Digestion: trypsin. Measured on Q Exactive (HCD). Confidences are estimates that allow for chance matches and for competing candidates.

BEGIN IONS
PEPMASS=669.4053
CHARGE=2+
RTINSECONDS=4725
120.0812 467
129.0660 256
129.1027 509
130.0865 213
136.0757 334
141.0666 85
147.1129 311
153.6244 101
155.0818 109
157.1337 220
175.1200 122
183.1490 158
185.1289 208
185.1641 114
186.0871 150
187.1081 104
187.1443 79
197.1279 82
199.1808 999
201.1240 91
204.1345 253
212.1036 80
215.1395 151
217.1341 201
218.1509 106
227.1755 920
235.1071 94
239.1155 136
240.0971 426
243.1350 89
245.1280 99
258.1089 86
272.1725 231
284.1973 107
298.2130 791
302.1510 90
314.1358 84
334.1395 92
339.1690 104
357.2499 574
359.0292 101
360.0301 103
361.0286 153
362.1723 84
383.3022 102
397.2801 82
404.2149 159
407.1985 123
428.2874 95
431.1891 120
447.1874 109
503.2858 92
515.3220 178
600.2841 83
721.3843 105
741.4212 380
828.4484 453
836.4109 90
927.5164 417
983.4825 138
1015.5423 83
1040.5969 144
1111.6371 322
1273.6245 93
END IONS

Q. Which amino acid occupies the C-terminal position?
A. Lysine [K].

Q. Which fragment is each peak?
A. y1-H2O 129.1027 | y1-NH3 130.0865 | y1 147.1129 | internal-IA-CO 157.1337 | internal-IA 185.1289 | internal-VS 187.1081 | a2 199.1808 | b2 227.1755 | internal-AIV 284.1973 | b3 298.2130 | internal-SPE 314.1358 | y3 357.2499 | internal-IAIV 397.2801 | y4 428.2874 | y5 515.3220 | y7 741.4212 | y8 828.4484 | y9 927.5164 | y10 1040.5969 | y11 1111.6371

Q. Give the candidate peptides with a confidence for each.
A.
1) LIAIVSPESAPIK [99%]